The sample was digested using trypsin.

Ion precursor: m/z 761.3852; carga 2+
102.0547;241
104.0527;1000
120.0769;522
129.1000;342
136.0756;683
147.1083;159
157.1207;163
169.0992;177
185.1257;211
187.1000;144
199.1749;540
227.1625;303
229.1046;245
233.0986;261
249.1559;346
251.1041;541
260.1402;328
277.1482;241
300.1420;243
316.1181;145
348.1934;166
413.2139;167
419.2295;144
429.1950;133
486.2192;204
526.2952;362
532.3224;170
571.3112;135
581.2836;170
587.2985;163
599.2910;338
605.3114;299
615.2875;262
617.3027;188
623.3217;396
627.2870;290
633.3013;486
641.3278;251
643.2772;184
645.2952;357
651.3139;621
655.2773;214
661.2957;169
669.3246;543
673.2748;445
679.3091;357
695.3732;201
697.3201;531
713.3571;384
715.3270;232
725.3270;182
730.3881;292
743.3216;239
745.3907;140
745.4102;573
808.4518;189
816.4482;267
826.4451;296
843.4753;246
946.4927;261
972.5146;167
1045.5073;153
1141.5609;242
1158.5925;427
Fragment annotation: {"y(2)": 251.1041, "y(6)": 679.3091, "b(5)": 526.2952, "b(7)": 730.3881, "b(8)": 843.4753, "b(9)": 972.5146, "b(11)": 1158.5925, "y(1)-H2O": 102.0547, "y(2)-H2O": 233.0986, "y(6)-H2O": 661.2957, "b(7)-NH3": 713.3571, "b(8)-NH3": 826.4451, "b(11)-NH3": 1141.5609, "internal-INNA": 413.2139, "internal-GIEE": 429.1950, "imm M": 104.0527}
Candidate sequences:
#1 IINNAFGIEEGLMT (0.85)
#2 something else (0.15)
Chemical formula: C67H108N16O22S | Matched intensity: 28% | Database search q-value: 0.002 | Precursor neutral mass: 1520.756 Da | Termini: one end was not made by the enzyme | Order not shown by the fragments: I1-A5, F6-G7, E10-G11, M13-T14